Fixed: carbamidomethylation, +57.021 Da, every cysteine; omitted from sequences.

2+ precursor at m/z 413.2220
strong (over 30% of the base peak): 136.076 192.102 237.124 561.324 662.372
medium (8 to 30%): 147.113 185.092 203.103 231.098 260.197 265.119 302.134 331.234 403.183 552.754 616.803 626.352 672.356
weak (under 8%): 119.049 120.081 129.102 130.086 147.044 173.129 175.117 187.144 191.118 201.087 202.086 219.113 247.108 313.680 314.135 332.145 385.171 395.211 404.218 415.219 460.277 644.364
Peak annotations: 147.113 [y1], 260.197 [y2], 331.234 [y3], 460.277 [y4], 561.324 [y5], 662.372 [y6], 265.119 [b2], 129.102 [y1-18], 130.086 [y1-17], 644.364 [y6-18], 247.108 [b2-18], 237.124 [a2], 404.218 [precursor-18^2+], 185.092 [internal-TT-18], 201.087 [internal-EA], 203.103 [internal-TT], 231.098 [internal-TE], 302.134 [internal-TEA], 314.135 [internal-TTE-18], 332.145 [internal-TTE], 403.183 [internal-TTEA], 415.219 [internal-TEAI], 136.076 [immonium Y]
Match: YTTEAIK, very strong, 99%
Modifications: none; Molecular formula: C37H60N8O13; Theoretical neutral mass: 824.4280 Da; Share of listed intensity explained: 79%; Bonds covered: 6 of 6; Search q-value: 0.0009; Source protein: Uncharacterized protein (MGAL_10B052869, A0A8B6GX65); Residues: 108-114; Species: Mytilus galloprovincialis; Precursor neutral mass: 824.429 Da; Order taken from the database: none

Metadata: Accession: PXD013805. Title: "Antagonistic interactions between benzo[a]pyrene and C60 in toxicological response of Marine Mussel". The sample was sourced from Mytilus galloprovincialis. Conditions of this sample: material: digestive gland. The protease used was trypsin. Instrument = LTQ Orbitrap Velos.